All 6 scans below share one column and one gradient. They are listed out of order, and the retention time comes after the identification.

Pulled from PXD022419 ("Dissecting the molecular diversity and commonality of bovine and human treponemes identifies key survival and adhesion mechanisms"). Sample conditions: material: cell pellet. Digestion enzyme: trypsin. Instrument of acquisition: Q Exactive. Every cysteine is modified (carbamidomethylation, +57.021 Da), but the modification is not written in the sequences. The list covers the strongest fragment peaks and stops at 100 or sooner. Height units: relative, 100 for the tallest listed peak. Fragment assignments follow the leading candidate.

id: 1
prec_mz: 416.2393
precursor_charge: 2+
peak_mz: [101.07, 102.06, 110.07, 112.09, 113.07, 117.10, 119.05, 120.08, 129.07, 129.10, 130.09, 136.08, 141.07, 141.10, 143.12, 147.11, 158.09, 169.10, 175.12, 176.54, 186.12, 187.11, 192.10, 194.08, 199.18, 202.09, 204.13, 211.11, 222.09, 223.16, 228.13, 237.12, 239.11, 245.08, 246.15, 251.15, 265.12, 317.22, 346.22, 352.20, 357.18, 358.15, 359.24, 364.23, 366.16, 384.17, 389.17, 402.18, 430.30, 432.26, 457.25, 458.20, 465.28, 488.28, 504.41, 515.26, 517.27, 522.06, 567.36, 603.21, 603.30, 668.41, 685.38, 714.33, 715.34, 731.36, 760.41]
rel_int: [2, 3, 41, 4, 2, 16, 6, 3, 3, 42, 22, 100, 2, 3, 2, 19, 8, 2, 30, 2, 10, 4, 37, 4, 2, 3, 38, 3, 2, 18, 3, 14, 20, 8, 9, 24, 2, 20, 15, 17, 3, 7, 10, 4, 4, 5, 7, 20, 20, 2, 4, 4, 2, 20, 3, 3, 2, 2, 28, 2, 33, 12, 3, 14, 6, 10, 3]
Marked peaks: y(1) 147.11, y(2) 204.13, y(3) 317.22, y(4) 430.30, y(5) 567.36, y(6) 668.41, b(2) 265.12, b(3) 402.18, b(4) 515.26, y(1)-H2O 129.10, y(1)-NH3 130.09, y(2)-H2O 186.12, y(2)-NH3 187.11, b(3)-H2O 384.17, a(2) 237.12, int. HL-CO 223.16, int. TH 239.11, int. HL 251.15, int. THL 352.20, int. HLI 364.23, int. THLI 465.28, imm. H 110.07, imm. Y 136.08
Best hit: YTHLIGK
Assignment confidence: very high, 99%
RT: 25.2 min

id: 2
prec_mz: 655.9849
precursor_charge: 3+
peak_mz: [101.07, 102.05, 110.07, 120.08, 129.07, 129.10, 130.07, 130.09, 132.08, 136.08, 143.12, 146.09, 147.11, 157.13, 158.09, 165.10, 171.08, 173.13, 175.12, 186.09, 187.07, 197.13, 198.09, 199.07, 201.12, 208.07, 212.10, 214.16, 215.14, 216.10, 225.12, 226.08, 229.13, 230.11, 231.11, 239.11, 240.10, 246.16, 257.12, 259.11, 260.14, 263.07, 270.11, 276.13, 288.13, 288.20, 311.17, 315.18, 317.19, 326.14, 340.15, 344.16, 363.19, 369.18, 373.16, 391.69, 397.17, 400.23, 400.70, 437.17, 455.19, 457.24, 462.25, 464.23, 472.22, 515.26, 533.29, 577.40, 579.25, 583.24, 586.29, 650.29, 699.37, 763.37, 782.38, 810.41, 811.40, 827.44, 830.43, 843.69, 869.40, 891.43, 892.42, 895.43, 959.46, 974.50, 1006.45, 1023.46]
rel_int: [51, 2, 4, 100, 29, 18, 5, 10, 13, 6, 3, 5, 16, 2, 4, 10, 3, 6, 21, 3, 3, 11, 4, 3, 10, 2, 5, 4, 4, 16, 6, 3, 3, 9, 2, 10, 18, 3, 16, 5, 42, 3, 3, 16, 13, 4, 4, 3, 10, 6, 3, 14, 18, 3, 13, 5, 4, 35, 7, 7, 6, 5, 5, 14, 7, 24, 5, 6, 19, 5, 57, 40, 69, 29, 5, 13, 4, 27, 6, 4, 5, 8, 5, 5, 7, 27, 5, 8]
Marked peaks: y(1) 175.12, y(2) 246.16, y(3) 317.19, y(4) 464.23, y(5) 579.25, y(6) 650.29, y(7) 763.37, y(8) 891.43, b(2) 201.12, b(4) 457.24, y(1)-NH3 158.09, y(2)-NH3 229.13, y(4)-CH4SO 400.23, y(5)-CH4SO 515.26, y(6)-CH4SO 586.29, y(7)-CH4SO 699.37, y(8)-CH4SO 827.44, y(9)-CH4SO 974.50, b(3)-H2O 311.17, b(7)-H2O 782.38, a(2) 173.13, int. SQQ-H2O 326.14, int. SQQ 344.16, imm. Q 101.07, imm. F 120.08
Best hit: ISQQQNTQFQLADM[Oxidation]AAR
Assignment confidence: very high, 99%
RT: 43.6 min

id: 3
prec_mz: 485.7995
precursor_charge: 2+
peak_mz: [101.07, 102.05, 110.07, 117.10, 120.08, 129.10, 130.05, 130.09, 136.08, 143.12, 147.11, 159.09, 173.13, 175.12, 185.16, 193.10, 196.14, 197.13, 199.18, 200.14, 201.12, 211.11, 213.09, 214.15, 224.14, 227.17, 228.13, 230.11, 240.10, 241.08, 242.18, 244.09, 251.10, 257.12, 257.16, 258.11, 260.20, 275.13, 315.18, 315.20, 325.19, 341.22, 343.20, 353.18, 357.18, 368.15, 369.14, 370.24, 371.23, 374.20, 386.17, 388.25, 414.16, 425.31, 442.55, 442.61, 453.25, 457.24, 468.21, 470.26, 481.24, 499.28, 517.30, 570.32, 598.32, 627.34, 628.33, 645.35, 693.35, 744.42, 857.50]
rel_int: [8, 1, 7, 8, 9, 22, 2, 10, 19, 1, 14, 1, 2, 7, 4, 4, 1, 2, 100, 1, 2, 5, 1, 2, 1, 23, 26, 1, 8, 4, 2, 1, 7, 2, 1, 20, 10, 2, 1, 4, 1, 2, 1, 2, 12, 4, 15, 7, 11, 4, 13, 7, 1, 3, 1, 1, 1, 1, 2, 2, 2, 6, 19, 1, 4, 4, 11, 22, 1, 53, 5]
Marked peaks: y(1) 147.11, y(2) 260.20, y(3) 388.25, y(4) 517.30, y(5) 645.35, y(6) 744.42, y(7) 857.50, b(2) 227.17, y(1)-H2O 129.10, y(1)-NH3 130.09, y(2)-H2O 242.18, y(3)-H2O 370.24, y(3)-NH3 371.23, y(4)-H2O 499.28, y(5)-H2O 627.34, y(5)-NH3 628.33, a(2) 199.18, int. VQ-CO 200.14, int. VQ 228.13, int. QE-CO 230.11, int. QE-H2O 240.10, int. QE 258.11, int. IVQ 341.22, int. VQE 357.18, int. QEQ-H2O 368.15, int. QEQ 386.17, int. IVQE 470.26, imm. Q 101.07, imm. E 102.05
Best hit: LIVQEQIK
Assignment confidence: very high, 99%
RT: 38.2 min

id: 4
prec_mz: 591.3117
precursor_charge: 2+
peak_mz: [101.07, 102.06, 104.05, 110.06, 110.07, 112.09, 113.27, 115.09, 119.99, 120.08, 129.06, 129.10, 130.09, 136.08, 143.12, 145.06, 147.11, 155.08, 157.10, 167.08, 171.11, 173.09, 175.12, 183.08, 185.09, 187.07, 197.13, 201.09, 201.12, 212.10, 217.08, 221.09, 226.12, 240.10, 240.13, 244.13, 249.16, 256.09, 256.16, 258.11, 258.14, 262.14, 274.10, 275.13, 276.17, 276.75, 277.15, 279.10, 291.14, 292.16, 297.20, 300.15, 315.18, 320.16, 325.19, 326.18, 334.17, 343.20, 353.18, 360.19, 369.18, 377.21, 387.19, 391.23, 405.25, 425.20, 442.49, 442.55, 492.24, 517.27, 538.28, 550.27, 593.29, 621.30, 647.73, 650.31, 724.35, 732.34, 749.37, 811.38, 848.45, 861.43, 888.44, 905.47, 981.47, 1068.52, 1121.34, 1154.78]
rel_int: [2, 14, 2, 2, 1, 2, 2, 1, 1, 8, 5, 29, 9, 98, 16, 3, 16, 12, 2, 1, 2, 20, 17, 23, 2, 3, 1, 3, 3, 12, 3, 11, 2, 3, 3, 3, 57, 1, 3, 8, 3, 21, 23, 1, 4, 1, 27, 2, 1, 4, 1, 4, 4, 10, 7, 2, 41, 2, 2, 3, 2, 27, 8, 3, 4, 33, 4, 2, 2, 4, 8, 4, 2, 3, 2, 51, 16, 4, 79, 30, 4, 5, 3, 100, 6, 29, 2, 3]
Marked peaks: y(1) 175.12, y(2) 276.17, y(3) 377.21, y(4) 492.24, y(5) 593.29, y(6) 650.31, y(7) 749.37, y(8) 848.45, y(9) 905.47, y(10) 1068.52, b(2) 277.15, b(3) 334.17, y(3)-NH3 360.19, y(7)-NH3 732.34, b(9)-H2O 888.44, a(2) 249.16, int. GV-CO 129.10, int. GV 157.10, int. TD 217.08, int. YG 221.09, int. VGT-H2O 240.13, int. GTD-H2O 256.09, int. GVV 256.16, int. VGT 258.14, int. GTD 274.10, int. YGV 320.16, imm. R-NH3 112.09, imm. Y 136.08
Best hit: IYGVVGTDTTR
Assignment confidence: very high, 99%
Further peaks fit a co-eluting peptide: EAGLSGEIYDK (2+), giving y(1) 147.11, b(2) 201.09, b(3) 258.11, y(2) 262.14, y(3) 425.20, y(4) 538.28, y(6) 724.35, y(7) 811.38
RT: 40.6 min

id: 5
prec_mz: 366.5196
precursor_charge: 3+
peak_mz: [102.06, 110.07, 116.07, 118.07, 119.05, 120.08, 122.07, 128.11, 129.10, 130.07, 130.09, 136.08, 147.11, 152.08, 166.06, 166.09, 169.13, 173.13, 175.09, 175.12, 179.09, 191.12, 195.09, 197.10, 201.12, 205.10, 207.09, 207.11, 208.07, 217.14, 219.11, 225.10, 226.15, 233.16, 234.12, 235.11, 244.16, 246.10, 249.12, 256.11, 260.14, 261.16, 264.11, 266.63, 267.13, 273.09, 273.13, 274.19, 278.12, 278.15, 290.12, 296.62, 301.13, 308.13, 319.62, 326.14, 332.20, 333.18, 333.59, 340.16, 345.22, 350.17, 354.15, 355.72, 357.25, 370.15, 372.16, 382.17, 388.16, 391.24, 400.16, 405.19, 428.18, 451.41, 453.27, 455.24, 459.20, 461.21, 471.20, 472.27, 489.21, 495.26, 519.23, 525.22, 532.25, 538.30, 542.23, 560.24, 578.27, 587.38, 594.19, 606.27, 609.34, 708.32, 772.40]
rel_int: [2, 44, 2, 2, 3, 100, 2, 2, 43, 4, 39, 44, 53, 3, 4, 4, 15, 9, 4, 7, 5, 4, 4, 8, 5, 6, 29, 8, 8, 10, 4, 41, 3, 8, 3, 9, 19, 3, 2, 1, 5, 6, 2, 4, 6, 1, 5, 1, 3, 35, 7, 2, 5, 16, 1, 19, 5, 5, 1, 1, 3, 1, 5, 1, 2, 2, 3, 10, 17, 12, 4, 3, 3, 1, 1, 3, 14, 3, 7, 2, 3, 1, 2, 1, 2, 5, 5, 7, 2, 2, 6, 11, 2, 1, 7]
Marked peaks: y(1) 147.11, y(2) 278.15, y(3) 391.24, y(4) 538.30, y(5) 609.34, y(6) 772.40, y(7)^2+ 455.24, b(3) 326.14, b(4) 489.21, b(5) 560.24, b(6)^2+ 354.15, y(1)-H2O 129.10, y(1)-NH3 130.09, y(2)-H2O 260.14, b(3)-H2O 308.13, b(4)-H2O 471.20, b(5)-H2O 542.23, a(4) 461.21, a(5) 532.25, int. AF-CO 191.12, int. SH-CO 197.10, int. SH-H2O 207.09, int. YA-CO 207.11, int. AF 219.11, int. SH 225.10, int. FL-CO 233.16, int. YA 235.11, int. FL 261.16, int. HY-CO 273.13, int. HY 301.13, int. AFL 332.20, int. SHY-H2O 370.15, int. HYA 372.16, int. YAF 382.17, int. SHY 388.16, int. SHYA 459.20, int. YAFL 495.26, int. HYAF 519.23, imm. H 110.07, imm. F 120.08, imm. Y 136.08
Best hit: TSHYAFLMK
Assignment confidence: very high, 99%
RT: 40.8 min

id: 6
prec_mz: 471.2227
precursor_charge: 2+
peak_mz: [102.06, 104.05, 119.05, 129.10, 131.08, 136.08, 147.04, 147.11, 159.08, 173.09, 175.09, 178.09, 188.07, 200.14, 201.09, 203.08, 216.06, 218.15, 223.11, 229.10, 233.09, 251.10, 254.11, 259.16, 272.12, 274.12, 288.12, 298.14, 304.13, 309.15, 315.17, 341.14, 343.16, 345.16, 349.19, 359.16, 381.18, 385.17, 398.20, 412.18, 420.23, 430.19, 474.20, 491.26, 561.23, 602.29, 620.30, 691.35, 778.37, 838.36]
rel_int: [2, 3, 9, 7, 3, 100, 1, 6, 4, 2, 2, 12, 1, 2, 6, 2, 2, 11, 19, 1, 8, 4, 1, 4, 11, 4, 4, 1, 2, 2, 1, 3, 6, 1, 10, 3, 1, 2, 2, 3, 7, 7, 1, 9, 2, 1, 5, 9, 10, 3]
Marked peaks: y(1) 147.11, y(2) 218.15, y(3) 349.19, y(4) 420.23, y(5) 491.26, y(6) 620.30, y(7) 691.35, y(8) 778.37, b(2) 251.10, y(1)-H2O 129.10, y(2)-H2O 200.14, y(6)-H2O 602.29, y(8)-NH3^2+ 381.18, b(2)-H2O 233.09, b(3)-H2O 304.13, a(2) 223.11, int. SA-CO 131.08, int. SA 159.08, int. AE-CO 173.09, int. AE 201.09, int. AM 203.08, int. AEA-H2O 254.11, int. AEA 272.12, int. AAM 274.12, int. SAE 288.12, int. AEAA 343.16, int. AAMA 345.16, int. SAEA 359.16, imm. E 102.06, imm. M 104.05, imm. Y 136.08
Best hit: YSAEAAMAK
Assignment confidence: very high, 99%
RT: 28.5 min